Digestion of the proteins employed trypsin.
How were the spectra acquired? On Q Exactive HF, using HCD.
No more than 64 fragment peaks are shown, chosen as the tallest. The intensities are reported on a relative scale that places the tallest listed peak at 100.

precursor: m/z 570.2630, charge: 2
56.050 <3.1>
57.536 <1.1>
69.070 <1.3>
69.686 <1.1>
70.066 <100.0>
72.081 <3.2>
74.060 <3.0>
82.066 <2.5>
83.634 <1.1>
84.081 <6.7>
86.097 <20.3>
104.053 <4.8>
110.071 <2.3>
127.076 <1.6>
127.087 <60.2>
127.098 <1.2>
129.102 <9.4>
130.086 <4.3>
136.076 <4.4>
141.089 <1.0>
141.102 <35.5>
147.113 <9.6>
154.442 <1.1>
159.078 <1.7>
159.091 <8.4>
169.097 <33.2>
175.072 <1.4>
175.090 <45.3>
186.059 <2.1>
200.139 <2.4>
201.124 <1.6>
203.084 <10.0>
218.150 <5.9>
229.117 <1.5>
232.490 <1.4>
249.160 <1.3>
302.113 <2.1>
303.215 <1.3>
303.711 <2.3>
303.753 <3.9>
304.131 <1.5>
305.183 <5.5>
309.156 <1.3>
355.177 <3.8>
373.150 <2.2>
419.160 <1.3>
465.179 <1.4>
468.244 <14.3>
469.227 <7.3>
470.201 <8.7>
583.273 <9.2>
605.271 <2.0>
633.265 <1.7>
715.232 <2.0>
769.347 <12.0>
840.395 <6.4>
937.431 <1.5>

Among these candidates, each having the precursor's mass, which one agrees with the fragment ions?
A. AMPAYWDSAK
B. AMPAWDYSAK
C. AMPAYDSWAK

AMPAWDYSAK, choice B. b and y ions with a match: 8 for A, 10 for B and 7 for C.

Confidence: near certain, 99%
Fragment annotation:
147.113: y1
218.150: y2
305.183: y3
468.244: y4
583.273: y5
769.347: y6
840.395: y7
937.431: y8
469.227: y8++
203.084: b2
129.102: y1-H2O
130.086: y1-NH3
200.139: y2-H2O
201.124: y2-NH3
175.090: a2
141.102: internal-PA-CO
159.078: internal-SA
169.097: internal-PA
302.113: internal-WD
355.177: internal-PAW
373.150: internal-AWD
465.179: internal-WDY
470.201: internal-PAWD
633.265: internal-PAWDY
70.066: imm(P)
84.081: imm(K-NH3)
104.053: imm(M)
136.076: imm(Y)
159.091: imm(W)